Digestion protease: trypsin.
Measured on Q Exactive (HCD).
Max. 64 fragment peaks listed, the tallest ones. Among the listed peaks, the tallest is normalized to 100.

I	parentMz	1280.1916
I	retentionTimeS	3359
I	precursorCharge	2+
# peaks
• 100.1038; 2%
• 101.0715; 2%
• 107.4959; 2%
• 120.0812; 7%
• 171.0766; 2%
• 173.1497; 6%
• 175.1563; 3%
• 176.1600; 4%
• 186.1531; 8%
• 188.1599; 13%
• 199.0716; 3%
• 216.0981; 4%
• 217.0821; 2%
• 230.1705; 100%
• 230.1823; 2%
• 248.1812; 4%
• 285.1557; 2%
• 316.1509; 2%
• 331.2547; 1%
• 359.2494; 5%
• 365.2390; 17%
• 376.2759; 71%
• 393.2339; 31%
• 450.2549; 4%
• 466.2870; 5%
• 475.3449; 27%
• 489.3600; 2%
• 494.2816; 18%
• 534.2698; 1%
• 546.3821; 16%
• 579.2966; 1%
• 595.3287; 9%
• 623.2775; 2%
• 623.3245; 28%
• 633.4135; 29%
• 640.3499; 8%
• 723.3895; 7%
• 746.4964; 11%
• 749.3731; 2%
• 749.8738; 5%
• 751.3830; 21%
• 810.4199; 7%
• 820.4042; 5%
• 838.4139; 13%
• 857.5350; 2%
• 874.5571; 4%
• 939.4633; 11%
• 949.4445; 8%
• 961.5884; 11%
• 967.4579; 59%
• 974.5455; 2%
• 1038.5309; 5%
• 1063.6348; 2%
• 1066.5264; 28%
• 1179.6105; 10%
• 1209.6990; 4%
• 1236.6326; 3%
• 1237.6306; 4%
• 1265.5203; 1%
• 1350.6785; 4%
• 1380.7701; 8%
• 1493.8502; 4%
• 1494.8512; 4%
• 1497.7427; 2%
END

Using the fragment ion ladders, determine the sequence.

The neutral mass is 2558.369 Da for the 2+ precursor at m/z 1280.1916.

The y series is read from the C-terminus and starts from water plus a proton (19.018):
y1 376.2759: +357.2581 = K(+229.16)
y2 475.3449: +99.0690 = V
y3 546.3821: +71.0372 = A
y4 633.4135: +87.0314 = S
y5 746.4964: +113.0829 = L/I
y6 874.5571: +128.0607 = Q
y7 961.5884: +87.0313 = S
y9 1209.6990: +248.1106 = perhaps F + T (order unknown)
y11 1380.7701: +171.0711 = perhaps G + N (order unknown)
y12 1493.8502: +113.0801 = L/I
Step from the final y ion to the whole peptide (MH+): 1065.53 = an unassigned stretch

Reading the b ions from the N-terminus, with a proton (1.007) as the start:
b1 393.2339: +392.2266 = Y with the terminal +229.16
b2 494.2816: +101.0477 = T
b3 623.3245: +129.0429 = E
b4 751.3830: +128.0585 = Q
b5 838.4139: +87.0309 = S
b6 967.4579: +129.0440 = E
b7 1066.5264: +99.0685 = V
b8 1179.6105: +113.0841 = L/I
b9 1236.6326: +57.0221 = G
b10 1350.6785: +114.0459 = N
b11 1497.7427: +147.0642 = F

Joining the ladders at b 1497.7427 and y 961.5884: 101.05 = T

The sequence assigned to this spectrum is [TMT6plex]-YTEQSEVIGNFTSQLSAVK[TMT6plex], and its computed mass is 2558.363 Da. Caveat: nothing in these steps tells L from I.

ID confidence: 99%
Matched peaks: 376.28 [y1]; 475.34 [y2]; 546.38 [y3]; 633.41 [y4]; 746.50 [y5]; 874.56 [y6]; 961.59 [y7]; 1209.70 [y9]; 1380.77 [y11]; 1493.85 [y12]; 393.23 [b1]; 494.28 [b2]; 623.32 [b3]; 751.38 [b4]; 838.41 [b5]; 967.46 [b6]; 1066.53 [b7]; 1179.61 [b8]; 1236.63 [b9]; 1350.68 [b10]; 1497.74 [b11]; 359.25 [y1-NH3]; 857.54 [y6-NH3]; 820.40 [b5-H2O]; 949.44 [b6-H2O]; 365.24 [a1]; 466.29 [a2]; 595.33 [a3]; 723.39 [a4]; 810.42 [a5]; 939.46 [a6]; 1038.53 [a7]; 199.07 [int(SE-H2O)]; 216.10 [int(QS)]; 217.08 [int(SE)]; 285.16 [int(IGN)]; 316.15 [int(SEV)]; 101.07 [immonium Q]; 120.08 [immonium F]; 230.17 [cleaved tag]; 1237.63 [b9 13C]; 1494.85 [y12 13C]